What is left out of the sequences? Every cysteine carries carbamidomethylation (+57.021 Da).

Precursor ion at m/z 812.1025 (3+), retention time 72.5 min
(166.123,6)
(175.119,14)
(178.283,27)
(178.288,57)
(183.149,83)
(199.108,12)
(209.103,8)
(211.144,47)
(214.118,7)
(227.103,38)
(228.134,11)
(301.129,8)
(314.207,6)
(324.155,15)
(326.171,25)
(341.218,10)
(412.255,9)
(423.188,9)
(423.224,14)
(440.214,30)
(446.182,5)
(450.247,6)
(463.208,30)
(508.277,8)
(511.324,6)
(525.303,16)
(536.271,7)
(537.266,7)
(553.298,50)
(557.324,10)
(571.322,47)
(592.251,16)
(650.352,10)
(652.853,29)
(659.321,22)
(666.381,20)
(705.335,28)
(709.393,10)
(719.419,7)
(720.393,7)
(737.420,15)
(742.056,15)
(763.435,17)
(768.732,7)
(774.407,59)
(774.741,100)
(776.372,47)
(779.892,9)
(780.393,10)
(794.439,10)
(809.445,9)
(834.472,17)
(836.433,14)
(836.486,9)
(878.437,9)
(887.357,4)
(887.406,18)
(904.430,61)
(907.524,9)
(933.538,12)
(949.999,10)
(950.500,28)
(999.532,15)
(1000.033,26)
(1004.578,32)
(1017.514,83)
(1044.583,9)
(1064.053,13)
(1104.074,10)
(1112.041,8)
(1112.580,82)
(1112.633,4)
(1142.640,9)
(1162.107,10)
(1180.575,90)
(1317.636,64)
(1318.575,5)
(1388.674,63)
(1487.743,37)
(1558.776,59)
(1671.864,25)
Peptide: LPPEVNLIAVAHYLQALECQR (very high)
Mods: only the fixed ones
Formula: C109H176N30O31S
Explained intensity: 76%
Backbone bonds with an ion: 19 of 20
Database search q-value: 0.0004
From protein: Hydrogenase-2 large chain (hybC, P0ACE1)
Location: 179-199
Organism: Escherichia coli
Measured neutral mass: 2433.286 Da
Residues whose order the peaks leave open: C19-Q20
Peak labels: 175.119 (y1), 183.149 (a2), 199.108 (internal PE-CO), 209.103 (internal AH), 211.144 (b2), 214.118 (internal VN), 227.103 (internal PE), 228.134 (internal NL), 301.129 (internal HY), 324.155 (internal PPE), 326.171 (internal PEV), 341.218 (internal NLI), 412.255 (internal NLIA), 423.224 (internal PPEV), 440.214 (internal PEVN), 446.182 (y3-NH3), 463.208 (y3), 537.266 (internal PPEVN), 553.298 (internal PEVNL), 592.251 (y4), 650.352 (b6), 659.321 (y10^2), 666.381 (internal PEVNLI), 705.335 (y5), 709.393 (b13^2), 742.056 (y19^3), 763.435 (b7), 774.407 (y20^3), 774.741 (y20^3 isotope), 776.372 (y6), 779.892 (y13^2), 780.393 (y13^2 isotope), 836.433 (y14^2), 887.406 (y7-NH3), 904.430 (y7), 949.999 (y16^2), 999.532 (y17^2), 1000.033 (y17^2 isotope), 1017.514 (y8), 1064.053 (y18^2), 1104.074 (y19-NH3^2), 1112.580 (y19^2), 1180.575 (y9), 1317.636 (y10), 1388.674 (y11), 1487.743 (y12), 1558.776 (y13), 1671.864 (y14)

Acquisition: The sample was obtained from Escherichia coli. The sample: run type: fraction series; strain: K12; material: affinity pull-down eluate from cell lysate; genotype: SPA-tagged nusG; treatment: anti-FLAG pull-down, bait NusG; extract: sulfo-SDA crosslinked tryptic peptides, peptide size exclusion fraction; fraction: SEC fraction 06. Proteolysis: trypsin. The peptides were measured on Orbitrap Fusion Lumos.